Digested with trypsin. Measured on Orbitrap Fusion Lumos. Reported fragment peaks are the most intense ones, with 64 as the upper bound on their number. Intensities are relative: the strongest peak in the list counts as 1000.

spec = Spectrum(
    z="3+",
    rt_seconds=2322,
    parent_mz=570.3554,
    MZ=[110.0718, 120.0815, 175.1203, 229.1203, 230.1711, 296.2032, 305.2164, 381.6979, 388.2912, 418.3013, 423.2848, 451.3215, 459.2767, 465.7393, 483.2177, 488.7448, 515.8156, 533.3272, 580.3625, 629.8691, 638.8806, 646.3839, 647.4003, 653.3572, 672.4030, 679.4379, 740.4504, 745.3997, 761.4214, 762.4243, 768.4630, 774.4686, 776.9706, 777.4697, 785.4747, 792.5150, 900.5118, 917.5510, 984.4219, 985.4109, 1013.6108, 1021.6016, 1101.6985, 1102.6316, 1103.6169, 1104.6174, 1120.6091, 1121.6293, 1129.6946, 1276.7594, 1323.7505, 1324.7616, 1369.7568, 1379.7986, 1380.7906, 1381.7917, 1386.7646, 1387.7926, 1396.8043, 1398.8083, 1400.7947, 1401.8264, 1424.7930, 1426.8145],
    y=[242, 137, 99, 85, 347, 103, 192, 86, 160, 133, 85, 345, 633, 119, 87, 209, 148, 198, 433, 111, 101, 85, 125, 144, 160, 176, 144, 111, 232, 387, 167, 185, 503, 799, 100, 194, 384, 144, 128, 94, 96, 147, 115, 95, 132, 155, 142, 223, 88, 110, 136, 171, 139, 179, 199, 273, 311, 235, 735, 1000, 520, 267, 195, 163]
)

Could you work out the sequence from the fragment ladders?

The neutral mass of the precursor (m/z 570.3554, 3+) is 1708.044 Da.

y-ion ladder, read starting at the C-terminus, from H2O plus a proton (19.018):
y1 451.3215: +432.3037 = K(+304.21)
y2 580.3625: +129.0410 = E
y3 679.4379: +99.0754 = V
y4 792.5150: +113.0771 = L/I
Subtracting the last y ion from MH+: 916.54 = an unread stretch

b series, reading in from the N-terminus, initial value a proton (1.007):
b1 418.3013: +417.2940 = L/I with the terminal +304.21
b2 533.3272: +115.0259 = D
b 917.5510: +384.2238 = an unread stretch
b 1129.6946: +212.1436 = a mass that would fit L/I + V
Subtract the last b ion from the whole peptide (MH+, less water): 561.35 = a mass that would fit E + K(+304.21)

These singly charged ions give only part of the sequence: [+304.2071]-LD[384.2238]LVEK[+304.2071]. Each L may be isoleucine.

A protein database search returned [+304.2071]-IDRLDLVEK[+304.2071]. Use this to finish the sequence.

384.2238: RLD, 384.212 by calculation
The whole peptide comes to 1708.038 Da, against 1708.044 measured.

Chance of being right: 99%
Fragment matches: {"y1": 451.3215, "y2": 580.3625, "y3": 679.4379, "y4": 792.5150, "y8^2": 646.3839, "b1": 418.3013, "b2": 533.3272, "b5": 917.5510, "b5^2": 459.2767, "b6^2": 515.8156, "b7": 1129.6946, "b8^2": 629.8691, "b3-NH3": 672.4030, "b4-NH3": 785.4747, "b5-NH3": 900.5118, "b6-NH3": 1013.6108, "a7": 1101.6985, "cleaved tag": 305.2164}